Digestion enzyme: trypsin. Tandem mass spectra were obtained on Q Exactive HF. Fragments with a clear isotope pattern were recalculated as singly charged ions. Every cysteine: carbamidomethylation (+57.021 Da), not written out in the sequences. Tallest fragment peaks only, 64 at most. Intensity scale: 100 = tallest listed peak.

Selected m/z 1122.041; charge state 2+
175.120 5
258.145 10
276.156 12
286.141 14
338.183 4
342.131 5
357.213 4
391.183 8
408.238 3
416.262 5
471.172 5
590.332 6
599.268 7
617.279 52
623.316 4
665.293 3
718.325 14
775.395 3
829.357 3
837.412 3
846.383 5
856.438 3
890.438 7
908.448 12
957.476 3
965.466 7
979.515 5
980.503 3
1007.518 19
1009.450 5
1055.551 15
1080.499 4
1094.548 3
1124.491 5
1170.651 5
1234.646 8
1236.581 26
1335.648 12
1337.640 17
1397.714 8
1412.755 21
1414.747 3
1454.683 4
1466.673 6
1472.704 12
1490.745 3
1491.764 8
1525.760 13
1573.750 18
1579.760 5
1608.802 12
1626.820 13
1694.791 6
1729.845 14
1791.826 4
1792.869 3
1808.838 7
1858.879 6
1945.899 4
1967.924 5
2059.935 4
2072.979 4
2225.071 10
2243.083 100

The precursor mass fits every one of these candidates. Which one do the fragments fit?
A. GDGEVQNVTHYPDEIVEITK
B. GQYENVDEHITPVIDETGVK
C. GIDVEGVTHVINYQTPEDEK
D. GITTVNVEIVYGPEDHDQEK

Candidate C.

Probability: 0.99
Annotated peaks:
a3: 258.145
y2: 276.156
b3: 286.141
internal VTH: 338.183
internal PED: 342.131
y3: 391.183
internal PEDE: 471.172
y5-H2O: 599.268
y5: 617.279
y6: 718.325
y7-NH3: 829.357
y7: 846.383
b9-H2O: 890.438
b9: 908.448
b10: 1007.518
y8: 1009.450
b12: 1234.646
y10: 1236.581
y11: 1335.648
b13: 1397.714
y12-H2O: 1454.683
y12: 1472.704
b14: 1525.760
y13: 1573.750
b15-H2O: 1608.802
b15: 1626.820
y15: 1729.845
y16: 1858.879
b18: 1967.924
y18: 2072.979
parent: 2243.083